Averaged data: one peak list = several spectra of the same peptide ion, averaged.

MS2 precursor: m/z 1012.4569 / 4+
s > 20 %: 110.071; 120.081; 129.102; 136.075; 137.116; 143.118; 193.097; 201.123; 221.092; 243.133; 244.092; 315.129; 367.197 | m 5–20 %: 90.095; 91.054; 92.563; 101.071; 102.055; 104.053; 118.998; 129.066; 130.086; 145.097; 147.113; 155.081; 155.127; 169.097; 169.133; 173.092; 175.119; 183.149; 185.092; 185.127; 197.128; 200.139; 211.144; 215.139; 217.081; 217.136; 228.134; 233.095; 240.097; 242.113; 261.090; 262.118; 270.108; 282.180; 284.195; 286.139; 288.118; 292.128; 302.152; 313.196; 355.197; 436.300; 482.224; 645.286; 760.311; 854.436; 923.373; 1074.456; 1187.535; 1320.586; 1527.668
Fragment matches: y1 at 147.113; y3 at 367.197; y4 at 482.224; y5 at 645.286; y6 at 760.311; y7 at 923.373; b2 at 221.092; b3 at 292.128; y1-H2O at 129.102; y1-NH3 at 130.086; a2 at 193.097; internal AT-CO at 145.097; internal AT-H2O at 155.081; internal AT at 173.092; internal IE-CO at 215.139; internal TD at 217.081; internal EM-CO at 233.095; internal IE at 243.133; internal NE at 244.092; internal EM at 261.090; internal ATD-H2O at 270.108; internal IGI at 284.195; internal DGI at 286.139; internal ATD at 288.118; internal MIG at 302.152; Imm-E at 102.055; Imm-M at 104.053; Imm-H at 110.071; Imm-F at 120.081; Imm-Y at 136.075
Proposed peptide: GYATDIEMIGIEDGIVEFHRNNETTSCKYDYDGYK (0.60)

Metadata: The sample under study is from Escherichia coli. For these spectra the fragmentation method was HCD.